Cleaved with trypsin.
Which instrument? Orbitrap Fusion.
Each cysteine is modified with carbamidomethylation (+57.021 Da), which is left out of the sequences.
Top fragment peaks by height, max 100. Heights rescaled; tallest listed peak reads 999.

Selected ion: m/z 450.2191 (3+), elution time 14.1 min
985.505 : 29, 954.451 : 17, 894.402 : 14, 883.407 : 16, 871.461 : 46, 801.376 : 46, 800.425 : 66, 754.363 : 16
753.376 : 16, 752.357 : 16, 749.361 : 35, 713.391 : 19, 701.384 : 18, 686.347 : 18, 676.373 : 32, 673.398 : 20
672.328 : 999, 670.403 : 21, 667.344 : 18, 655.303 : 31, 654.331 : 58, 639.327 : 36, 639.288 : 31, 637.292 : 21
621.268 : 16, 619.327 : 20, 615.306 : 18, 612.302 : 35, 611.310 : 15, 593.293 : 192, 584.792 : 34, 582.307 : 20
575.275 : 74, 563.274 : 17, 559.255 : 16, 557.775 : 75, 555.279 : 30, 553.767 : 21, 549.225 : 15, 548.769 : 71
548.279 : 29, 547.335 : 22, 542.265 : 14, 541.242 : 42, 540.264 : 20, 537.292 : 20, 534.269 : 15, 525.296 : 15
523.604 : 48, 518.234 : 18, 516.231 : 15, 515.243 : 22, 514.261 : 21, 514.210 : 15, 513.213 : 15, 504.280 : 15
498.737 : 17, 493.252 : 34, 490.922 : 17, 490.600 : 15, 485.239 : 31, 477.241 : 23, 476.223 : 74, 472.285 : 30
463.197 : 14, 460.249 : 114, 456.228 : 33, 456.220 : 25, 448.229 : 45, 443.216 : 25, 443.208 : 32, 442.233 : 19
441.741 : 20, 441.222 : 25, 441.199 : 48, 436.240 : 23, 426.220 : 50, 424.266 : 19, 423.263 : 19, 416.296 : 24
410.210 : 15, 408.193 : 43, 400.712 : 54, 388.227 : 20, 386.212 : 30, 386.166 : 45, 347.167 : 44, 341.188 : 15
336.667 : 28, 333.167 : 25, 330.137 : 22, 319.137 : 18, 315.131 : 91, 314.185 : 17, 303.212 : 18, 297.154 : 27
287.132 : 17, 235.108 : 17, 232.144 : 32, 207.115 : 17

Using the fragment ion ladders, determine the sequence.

Converting the precursor at m/z 450.2191 (3+) to neutral mass gives 1347.635 Da.

y series, read from the C-terminus, beginning at water plus a proton (19.018):
y2 232.144: +213.126 = possibly G + R, or N + V
y3 347.167: +115.023 = D
y4 460.249: +113.082 = L/I
y5 575.275: +115.026 = D
y6 672.328: +97.053 = P
y7 800.425: +128.097 = K
y8 871.461: +71.036 = A
y9 985.505: +114.044 = N
Difference between MH+ and the last y ion: 363.14 = an unread stretch

Stepping through the b ions from the N-terminus, beginning from a proton (1.007):
b2 235.108: +234.101 = possibly A + Y, or F + S, or H + P
b? 549.225: +314.117 = an unread stretch

The complement of y 985.505 lies 129.04 from b 235.108: E

Putting the steps together: <gap 234.101>ENAKPDLD<gap 213.126>. This is not a full sequence. Any L could be I.

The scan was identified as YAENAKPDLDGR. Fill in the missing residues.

Gap 234.101 -> YA (234.100)
Gap 213.126 -> GR (213.123)
Whole peptide: calculated 1347.642 Da, measured 1347.635.

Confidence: high
Explained peaks:
a2	207.115
y2	232.144
b2	235.108
y3-NH3	330.137
y6(2+)	336.667
y3	347.167
int AENA	386.166
y7(2+)	400.712
y8(2+)	436.240
y4-H2O	442.233
y4-NH3	443.216
y4	460.249
y9(2+)	493.252
y10-H2O(2+)	548.769
b5	549.225
y10(2+)	557.775
b10(2+)	559.255
y5	575.275
y11-NH3(2+)	584.792
y11(2+)	593.293
y6-H2O	654.331
y6-NH3	655.303
y6	672.328
y7	800.425
y8	871.461
y9	985.505